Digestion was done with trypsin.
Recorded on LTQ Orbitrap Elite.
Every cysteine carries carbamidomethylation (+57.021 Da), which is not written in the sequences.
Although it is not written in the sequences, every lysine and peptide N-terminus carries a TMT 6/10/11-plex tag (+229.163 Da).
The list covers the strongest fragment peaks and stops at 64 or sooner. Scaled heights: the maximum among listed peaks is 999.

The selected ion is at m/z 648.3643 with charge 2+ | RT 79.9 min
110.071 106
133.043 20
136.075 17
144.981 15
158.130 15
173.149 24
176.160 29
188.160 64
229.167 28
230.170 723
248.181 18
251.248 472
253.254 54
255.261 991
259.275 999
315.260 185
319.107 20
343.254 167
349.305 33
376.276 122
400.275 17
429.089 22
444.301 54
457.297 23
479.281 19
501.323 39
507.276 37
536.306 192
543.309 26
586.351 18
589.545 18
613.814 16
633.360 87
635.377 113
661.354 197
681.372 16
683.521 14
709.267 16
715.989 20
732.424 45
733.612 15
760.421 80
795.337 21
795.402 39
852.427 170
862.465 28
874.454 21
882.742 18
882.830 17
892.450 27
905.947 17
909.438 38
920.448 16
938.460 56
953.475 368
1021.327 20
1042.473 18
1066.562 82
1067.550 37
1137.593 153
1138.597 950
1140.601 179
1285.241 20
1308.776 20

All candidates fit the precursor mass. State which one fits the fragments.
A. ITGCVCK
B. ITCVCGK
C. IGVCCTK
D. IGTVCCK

Answer: A

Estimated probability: 99%
Annotation: y1 376.28; y2 536.31; y3 635.38; y4 795.40; y5 852.43; y6 953.48; b1 343.25; b2 444.30; b3 501.32; b4 661.35; b5 760.42; b6 920.45; a1 315.26; a4 633.36; a5 732.42; int TGC 319.11; Imm-C(cam) 133.04; whole tag 230.17